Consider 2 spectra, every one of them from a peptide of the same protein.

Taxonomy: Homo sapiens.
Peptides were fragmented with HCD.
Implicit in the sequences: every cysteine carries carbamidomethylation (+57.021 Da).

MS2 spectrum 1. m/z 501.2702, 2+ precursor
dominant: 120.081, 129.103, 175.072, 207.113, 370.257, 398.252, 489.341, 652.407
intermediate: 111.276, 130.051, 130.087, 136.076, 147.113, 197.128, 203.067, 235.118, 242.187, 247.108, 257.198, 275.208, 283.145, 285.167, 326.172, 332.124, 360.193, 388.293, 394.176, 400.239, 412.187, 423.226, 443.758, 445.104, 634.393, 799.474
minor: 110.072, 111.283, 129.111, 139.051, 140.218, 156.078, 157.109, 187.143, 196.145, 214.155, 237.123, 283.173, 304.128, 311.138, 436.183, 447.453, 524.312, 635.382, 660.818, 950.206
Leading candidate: DSFYTLKK [99%]
Assignments: y1+ = 147.113; y2+ = 275.208; y3+ = 388.293; y4+ = 489.341; y5+ = 652.407; y6+ = 799.474; y6++ = 400.239; y7++ = 443.758; b2+ = 203.067; y1-H2O+ = 129.103; y1-NH3+ = 130.087; y2-H2O+ = 257.198; y5-H2O+ = 634.393; y5-NH3+ = 635.382; b3-H2O+ = 332.124; a2+ = 175.072; int. LK = 242.187; int. FY-CO = 283.145; int. FY = 311.138; int. FYT-H2O = 394.176; int. FYT = 412.187; imm F = 120.081; imm Y = 136.076

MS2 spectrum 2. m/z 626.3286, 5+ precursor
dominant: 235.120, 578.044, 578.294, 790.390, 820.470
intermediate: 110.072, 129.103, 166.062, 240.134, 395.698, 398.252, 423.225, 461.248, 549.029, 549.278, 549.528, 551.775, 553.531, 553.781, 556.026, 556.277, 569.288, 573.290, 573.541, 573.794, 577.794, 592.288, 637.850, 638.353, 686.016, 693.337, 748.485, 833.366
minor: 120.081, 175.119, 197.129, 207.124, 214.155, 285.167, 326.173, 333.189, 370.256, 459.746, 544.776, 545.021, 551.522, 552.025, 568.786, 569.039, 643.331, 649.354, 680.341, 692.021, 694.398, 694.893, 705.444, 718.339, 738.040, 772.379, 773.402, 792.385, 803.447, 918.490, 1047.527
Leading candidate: RQIPPLDPHENGNNGTIKVEKPTMQASR [99%]
Assignments: y1+ = 175.119; y3+ = 333.189; y4+ = 461.248; y5+ = 592.288; y6+ = 693.337; y7+ = 790.390; y7++ = 395.698; y8+ = 918.490; y8++ = 459.746; y9+ = 1047.527; y11++ = 637.850; y12++ = 694.398; y19+++ = 692.021; b2+ = 285.167; b3+ = 398.252; b6+ = 705.444; b7+ = 820.470; y7-H2O+ = 772.379; b7-NH3+ = 803.447; a3+ = 370.256; int. PH-CO = 207.124; int. PH = 235.120; int. PLD = 326.173; int. PPLD = 423.225; imm H = 110.072; y11++ isotope = 638.353

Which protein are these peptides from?
Ras-related protein Rab-31 (RAB31, Q13636).

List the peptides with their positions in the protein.
DSFYTLKK (92-99), RQIPPLDPHENGNNGTIKVEKPTMQASR (165-192).

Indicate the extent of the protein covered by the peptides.
36 of 195 residues covered (18%).